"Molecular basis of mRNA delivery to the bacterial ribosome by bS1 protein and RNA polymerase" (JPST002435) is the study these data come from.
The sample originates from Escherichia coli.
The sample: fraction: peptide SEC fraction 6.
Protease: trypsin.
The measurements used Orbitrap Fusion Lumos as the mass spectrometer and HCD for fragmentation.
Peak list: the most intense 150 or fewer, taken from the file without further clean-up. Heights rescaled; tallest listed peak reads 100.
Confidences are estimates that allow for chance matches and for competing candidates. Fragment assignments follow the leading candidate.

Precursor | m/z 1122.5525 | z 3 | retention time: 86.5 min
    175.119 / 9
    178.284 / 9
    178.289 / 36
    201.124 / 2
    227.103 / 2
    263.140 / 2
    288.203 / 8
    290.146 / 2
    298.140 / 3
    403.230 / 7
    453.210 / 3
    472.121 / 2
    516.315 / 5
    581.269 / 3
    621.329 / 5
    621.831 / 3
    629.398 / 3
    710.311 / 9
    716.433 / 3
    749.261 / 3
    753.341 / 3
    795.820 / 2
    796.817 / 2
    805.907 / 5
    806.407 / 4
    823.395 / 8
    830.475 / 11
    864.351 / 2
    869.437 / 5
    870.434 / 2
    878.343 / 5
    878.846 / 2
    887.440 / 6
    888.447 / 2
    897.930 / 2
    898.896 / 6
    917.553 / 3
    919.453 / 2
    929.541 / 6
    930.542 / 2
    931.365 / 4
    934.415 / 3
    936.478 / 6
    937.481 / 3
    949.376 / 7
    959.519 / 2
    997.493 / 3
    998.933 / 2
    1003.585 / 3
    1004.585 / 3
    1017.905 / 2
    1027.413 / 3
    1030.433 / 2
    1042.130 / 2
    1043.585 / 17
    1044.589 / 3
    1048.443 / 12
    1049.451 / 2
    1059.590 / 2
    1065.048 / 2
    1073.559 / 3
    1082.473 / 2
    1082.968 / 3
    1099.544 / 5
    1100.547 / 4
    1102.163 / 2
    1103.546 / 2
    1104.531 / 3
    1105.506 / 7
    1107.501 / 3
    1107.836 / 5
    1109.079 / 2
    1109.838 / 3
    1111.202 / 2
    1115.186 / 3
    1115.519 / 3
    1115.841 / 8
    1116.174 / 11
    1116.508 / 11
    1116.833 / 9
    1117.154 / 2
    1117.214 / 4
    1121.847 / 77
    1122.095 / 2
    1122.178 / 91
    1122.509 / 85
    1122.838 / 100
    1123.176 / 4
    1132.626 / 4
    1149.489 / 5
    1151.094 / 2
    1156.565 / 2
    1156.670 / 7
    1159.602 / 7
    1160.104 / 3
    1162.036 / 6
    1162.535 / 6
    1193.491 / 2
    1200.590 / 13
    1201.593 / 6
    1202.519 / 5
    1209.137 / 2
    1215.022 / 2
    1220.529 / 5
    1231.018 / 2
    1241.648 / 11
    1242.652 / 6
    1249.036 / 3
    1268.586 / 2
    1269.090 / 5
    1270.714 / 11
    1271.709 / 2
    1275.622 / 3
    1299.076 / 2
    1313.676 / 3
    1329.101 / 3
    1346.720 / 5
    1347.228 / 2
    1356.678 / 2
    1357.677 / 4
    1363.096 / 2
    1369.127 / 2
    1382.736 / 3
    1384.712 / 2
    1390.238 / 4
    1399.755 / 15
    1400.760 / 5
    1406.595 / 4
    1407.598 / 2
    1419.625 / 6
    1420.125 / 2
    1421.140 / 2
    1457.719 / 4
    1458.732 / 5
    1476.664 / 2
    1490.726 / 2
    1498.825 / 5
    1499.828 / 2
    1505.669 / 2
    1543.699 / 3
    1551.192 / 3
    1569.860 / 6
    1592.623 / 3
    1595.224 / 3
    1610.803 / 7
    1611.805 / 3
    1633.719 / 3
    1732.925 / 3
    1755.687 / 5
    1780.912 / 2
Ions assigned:
175.119  y1
288.203  y2
403.230  y3
516.315  y4
629.398  y5
716.433  y6
830.475  y7
929.541  y8
1043.585  y9
1156.670  y10
1270.714  y11
1399.755  y12
1498.825  y13
1569.860  y14
1732.925  y15
1073.559  y19²⁺
1109.079  y20²⁺
1159.602  y21²⁺
1209.137  y22²⁺
201.124  b2
878.343  b7
949.376  b8
1048.443  b9
1149.489  b10
1220.529  b11
1406.595  b13
1505.669  b14
1633.719  b15
1382.736  y12-NH3
1065.048  y19-NH3²⁺
1151.094  y21-NH3²⁺
931.365  b8-H2O
1030.433  b9-H2O
1202.519  b11-H2O
930.542  y8 isotope
1044.589  y9 isotope
1049.451  b9 isotope
1160.104  y21²⁺ isotope
1271.709  y11 isotope
1400.760  y12 isotope
1407.598  b13 isotope
1499.828  y13 isotope
Call: SLVC[Carbamidomethyl]EC[Carbamidomethyl]EAVTAGEVQYAVENLNVNSLLDLR, probability 0.99
Mods: carbamidomethylation on C4 and carbamidomethylation on C6; Intensity explained: 22%; Cleavages seen: 23 of 29; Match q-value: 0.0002; Taxon: Escherichia coli; Neutral mass: 3364.636 Da; Order taken from the database: S1-L2, V3-E7, G12-E13